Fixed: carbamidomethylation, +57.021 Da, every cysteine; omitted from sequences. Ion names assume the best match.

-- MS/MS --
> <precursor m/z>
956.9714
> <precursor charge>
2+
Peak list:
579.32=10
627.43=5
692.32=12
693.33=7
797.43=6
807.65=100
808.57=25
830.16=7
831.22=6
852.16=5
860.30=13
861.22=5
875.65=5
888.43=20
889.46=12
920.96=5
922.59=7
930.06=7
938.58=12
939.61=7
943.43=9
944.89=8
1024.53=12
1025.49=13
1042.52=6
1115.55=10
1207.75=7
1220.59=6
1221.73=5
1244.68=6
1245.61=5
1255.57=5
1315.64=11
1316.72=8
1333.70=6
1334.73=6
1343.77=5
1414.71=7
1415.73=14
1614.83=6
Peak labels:
- y_13(2+), 807.65
- y_8-NH3, 1025.49
- y_8-H2O, 1024.53
- y_4, 579.32
- y_7, 943.43
- y_5, 693.33
- y_11, 1414.71
- b_12, 1334.73
- b_11, 1220.59
- y_8, 1042.52
- b_11 iso1, 1221.73
- y_10, 1343.77
Best match: LEGQAAWDVLHNFEQR
Estimated probability: 99%
Mods: none
Theoretical neutral mass: 1911.9228 Da
Mass error: +2.9 ppm
Share of listed intensity explained: 43%
Bonds covered: 7 of 15
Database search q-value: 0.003
Measured neutral mass: 1911.928 Da
Order not shown by the fragments: L1-G3, Q4-A5, W7-D8, L10-H11, F13-R16

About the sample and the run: Sample origin: Ceratopteris richardii. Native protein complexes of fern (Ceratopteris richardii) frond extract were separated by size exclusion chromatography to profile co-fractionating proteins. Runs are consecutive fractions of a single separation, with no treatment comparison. Recorded for this sample: run type: fraction series; material: frond extract; extract: native extract, size exclusion chromatography. Digestion: trypsin. Run on Orbitrap Fusion. Low-resolution MS/MS; allow 0.5 m/z on fragment masses.